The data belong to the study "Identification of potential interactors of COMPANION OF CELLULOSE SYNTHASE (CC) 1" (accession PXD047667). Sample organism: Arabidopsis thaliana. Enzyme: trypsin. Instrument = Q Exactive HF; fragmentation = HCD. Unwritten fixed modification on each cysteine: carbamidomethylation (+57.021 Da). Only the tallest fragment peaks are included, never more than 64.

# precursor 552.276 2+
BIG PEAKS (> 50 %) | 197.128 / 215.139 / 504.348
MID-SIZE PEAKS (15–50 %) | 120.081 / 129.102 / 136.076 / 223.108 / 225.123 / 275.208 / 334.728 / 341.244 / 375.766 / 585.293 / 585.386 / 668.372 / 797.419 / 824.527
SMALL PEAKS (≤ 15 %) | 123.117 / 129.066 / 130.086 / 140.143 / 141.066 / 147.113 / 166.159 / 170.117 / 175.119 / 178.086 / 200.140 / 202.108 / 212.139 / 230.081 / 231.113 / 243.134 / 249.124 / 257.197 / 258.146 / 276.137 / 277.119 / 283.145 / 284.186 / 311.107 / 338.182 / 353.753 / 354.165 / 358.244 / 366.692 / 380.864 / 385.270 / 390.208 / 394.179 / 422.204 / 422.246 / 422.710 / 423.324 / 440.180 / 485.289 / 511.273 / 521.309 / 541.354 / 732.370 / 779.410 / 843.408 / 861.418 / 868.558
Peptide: ELEFYM(+15.99)KK (firm, 99%)
Mods: oxidation on M6 | Theoretical neutral mass: 1102.5369 Da | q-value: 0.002 | Precursor neutral mass: 1102.537 Da | Order not fixed by the main ion series: E1-L2, F4-Y5
Peak assignments: a2 (215.14), y1-H2O (129.10), Y immonium (136.08), F immonium (120.08), y6-CH4SO (797.42), y5-CH4SO (668.37), y2 (275.21), b2-H2O (225.12), y4-CH4SO (521.31), y1 (147.11), y6 (861.42), y5 (732.37), y3-CH4SO (358.24), b3-H2O (354.17), y1-NH3 (130.09), b2 (243.13), y3 (422.25), y2-H2O (257.20), y5 2+ (366.69), EFY internal (440.18), y6-H2O (843.41), y6-H2O 2+ (422.20)